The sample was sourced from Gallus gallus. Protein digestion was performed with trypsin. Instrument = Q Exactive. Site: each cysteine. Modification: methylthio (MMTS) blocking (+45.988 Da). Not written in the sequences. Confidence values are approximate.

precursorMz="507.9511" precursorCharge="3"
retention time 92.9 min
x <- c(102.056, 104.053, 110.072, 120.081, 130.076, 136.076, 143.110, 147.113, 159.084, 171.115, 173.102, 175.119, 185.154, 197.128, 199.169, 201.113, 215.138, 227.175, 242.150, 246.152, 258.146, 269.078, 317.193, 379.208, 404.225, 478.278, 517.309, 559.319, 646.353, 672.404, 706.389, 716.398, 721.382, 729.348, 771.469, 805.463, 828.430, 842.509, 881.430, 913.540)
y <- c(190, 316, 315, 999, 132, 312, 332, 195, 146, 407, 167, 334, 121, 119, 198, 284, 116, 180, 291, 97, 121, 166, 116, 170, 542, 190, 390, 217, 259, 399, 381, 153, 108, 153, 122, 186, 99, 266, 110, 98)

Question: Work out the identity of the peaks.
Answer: Imm-E = 102.056; Imm-H = 110.072; y1 = 175.119; b3 = 242.150; y3 = 317.193; b4 = 379.208; y4 = 404.225; b5 = 478.278; y5 = 517.309; y6 = 646.353; b7 = 706.389; b8 = 805.463

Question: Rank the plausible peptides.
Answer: AAVHVLDVAELSAAR
Confidence in the match: near certain, 99%
Also possible: none in contention

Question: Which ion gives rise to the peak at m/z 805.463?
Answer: The peak at m/z 805.463 comes from b8, that is, the first 8 residues (AAVHVLDV), charge 1+.

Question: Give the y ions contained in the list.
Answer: y1, y3, y4, y5 and y6.